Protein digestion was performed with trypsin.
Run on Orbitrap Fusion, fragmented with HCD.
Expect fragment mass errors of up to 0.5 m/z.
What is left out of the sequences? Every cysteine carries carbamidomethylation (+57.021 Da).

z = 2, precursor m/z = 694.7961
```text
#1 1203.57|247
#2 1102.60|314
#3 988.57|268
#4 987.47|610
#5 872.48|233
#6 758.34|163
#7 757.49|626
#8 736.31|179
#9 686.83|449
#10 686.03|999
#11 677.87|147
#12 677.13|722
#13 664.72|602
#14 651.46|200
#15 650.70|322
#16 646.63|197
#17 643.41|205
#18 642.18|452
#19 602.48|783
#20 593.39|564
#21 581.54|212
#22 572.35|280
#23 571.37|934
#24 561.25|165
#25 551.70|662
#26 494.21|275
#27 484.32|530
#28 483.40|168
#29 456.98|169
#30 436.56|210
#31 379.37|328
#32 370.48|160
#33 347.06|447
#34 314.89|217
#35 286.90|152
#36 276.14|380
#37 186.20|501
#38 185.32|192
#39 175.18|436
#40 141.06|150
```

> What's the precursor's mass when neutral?
M = (m/z − 1.00728) × 2 = 1387.578 Da.

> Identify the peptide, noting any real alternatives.
* ANTDDDWSHATR - almost certain

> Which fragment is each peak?
- 175.18: y1
- 276.14: y2
- 484.32: y4
- 571.37: y5
- 757.49: y6
- 379.37: y6++
- 872.48: y7
- 987.47: y8
- 494.21: y8++
- 1102.60: y9
- 551.70: y9++
- 1203.57: y10
- 602.48: y10++
- 186.20: b2
- 370.48: y6-H2O++
- 686.03: precursor-H2O++
- 572.35: y5 isotope
- 758.34: y6 isotope
- 988.57: y8 isotope

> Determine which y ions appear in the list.
y1, y2, y4, y5, y6, y7, y8, y9 and y10.

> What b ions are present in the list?
b2.

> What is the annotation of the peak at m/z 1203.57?
m/z 1203.57 is assigned as y10, that is, the last 10 residues (TDDDWSHATR), charge 1+.

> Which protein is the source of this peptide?
DUF2380 domain-containing protein (Q8GEK7), residues 150 to 161 (other genes whose proteins hold it: 3).